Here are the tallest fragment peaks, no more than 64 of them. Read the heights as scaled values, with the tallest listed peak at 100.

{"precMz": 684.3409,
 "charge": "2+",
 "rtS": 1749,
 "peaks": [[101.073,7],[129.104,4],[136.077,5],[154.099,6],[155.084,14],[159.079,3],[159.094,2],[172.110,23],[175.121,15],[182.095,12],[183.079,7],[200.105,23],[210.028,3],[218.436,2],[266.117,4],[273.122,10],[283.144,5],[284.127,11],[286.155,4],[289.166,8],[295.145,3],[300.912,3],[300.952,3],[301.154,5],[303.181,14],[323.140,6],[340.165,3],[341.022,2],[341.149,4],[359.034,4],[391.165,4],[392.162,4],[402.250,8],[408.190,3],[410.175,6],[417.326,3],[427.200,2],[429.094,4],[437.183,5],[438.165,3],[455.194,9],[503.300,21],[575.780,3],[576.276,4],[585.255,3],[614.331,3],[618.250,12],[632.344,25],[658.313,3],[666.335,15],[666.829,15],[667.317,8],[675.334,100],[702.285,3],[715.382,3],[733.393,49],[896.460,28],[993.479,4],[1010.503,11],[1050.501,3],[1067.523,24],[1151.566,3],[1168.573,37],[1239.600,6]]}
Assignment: QATGNYTETVQR
Certainty: 99%
Mods: none
Chemical formula: C56H90N18O22
Monoisotopic mass: 1366.6477 Da
Precursor error: +14.3 ppm
Share of listed intensity explained: 75%
Backbone bonds with an ion: 11 of 11
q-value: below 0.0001
Precursor neutral mass: 1366.667 Da
Interpreted peaks:
- 175.121: y1 +R
- 303.181: y2 +Q
- 402.250: y3 +V
- 503.300: y4 +T
- 632.344: y5 +E
- 733.393: y6 +T
- 896.460: y7 +Y
- 1010.503: y8 +N
- 1067.523: y9 +G
- 1168.573: y10 +T
- 1239.600: y11 +A
- 200.105: b2 +QA
- 301.154: b3 +T
- 286.155: y2-NH3
- 614.331: y5-H2O
- 715.382: y6-H2O
- 993.479: y8-NH3
- 1050.501: y9-NH3
- 575.780: y10-H2O++
- 576.276: y10-NH3++
- 182.095: b2-H2O
- 183.079: b2-NH3
- 283.144: b3-H2O
- 284.127: b3-NH3
- 340.165: b4-H2O
- 341.149: b4-NH3
- 455.194: b5-NH3
- 101.073: a1
- 172.110: a2
- 675.334: parent-H2O++
- 159.079: internal TG
- 273.122: internal TGN
- 136.077: imm. Y

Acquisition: Conditions of this sample: material: bacterial cells; medium: meat simulation medium; time: exponential growth phase. Digestion enzyme: trypsin. Setup: Q Exactive HF-X, HCD.